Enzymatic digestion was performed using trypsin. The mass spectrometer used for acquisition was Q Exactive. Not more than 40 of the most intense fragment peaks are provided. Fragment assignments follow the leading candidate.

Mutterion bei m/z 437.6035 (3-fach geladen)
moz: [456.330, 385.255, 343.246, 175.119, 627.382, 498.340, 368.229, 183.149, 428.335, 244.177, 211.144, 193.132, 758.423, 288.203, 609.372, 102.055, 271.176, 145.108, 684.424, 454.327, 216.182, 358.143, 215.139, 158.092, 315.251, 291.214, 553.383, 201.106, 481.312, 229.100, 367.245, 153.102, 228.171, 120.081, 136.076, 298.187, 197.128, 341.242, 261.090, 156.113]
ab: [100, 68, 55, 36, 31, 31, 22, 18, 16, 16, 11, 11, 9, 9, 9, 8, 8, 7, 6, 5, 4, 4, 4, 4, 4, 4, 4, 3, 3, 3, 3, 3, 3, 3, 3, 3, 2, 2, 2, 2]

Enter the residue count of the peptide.
Its length is 10 residues.

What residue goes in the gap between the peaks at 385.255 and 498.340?
The spacing comes out at 113.085. That corresponds to leucine or isoleucine (L/I), residue mass 113.084.

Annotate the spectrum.
y1 +R at 175.119, y2 +I at 288.203, y3 +P at 385.255, y3²⁺ at 193.132, y4 +L at 498.340, y5 +E at 627.382, y6 +M at 758.423, b1 +[iTRAQ4plex]-V at 244.177, b2 +V at 343.246, b3 +L at 456.330, b4 +P at 553.383, b5 +M at 684.424, y1-NH3 at 158.092, y2-NH3 at 271.176, y3-H2O at 367.245, y3-NH3 at 368.229, y4-NH3 at 481.312, y5-H2O at 609.372, a1 at 216.182, a2 at 315.251, a3 at 428.335, int. LP-CO at 183.149, int. PM-CO at 201.106, int. LP at 211.144, int. PM at 229.100, int. ME at 261.090, int. PME at 358.143, Imm-E at 102.055, whole tag at 145.108

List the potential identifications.
[iTRAQ4plex]-VVLPMELPIR
Match confidence: 99%
Competing matches: none found

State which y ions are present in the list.
y1, y2, y3, y4, y5 and y6.

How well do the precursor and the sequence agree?
Expected m/z 437.6044; deviation -2.1 ppm.

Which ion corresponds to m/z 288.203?
m/z 288.203: y2, the last 2 residues (IR), charge 1+.

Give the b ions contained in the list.
b1, b2, b3, b4 and b5.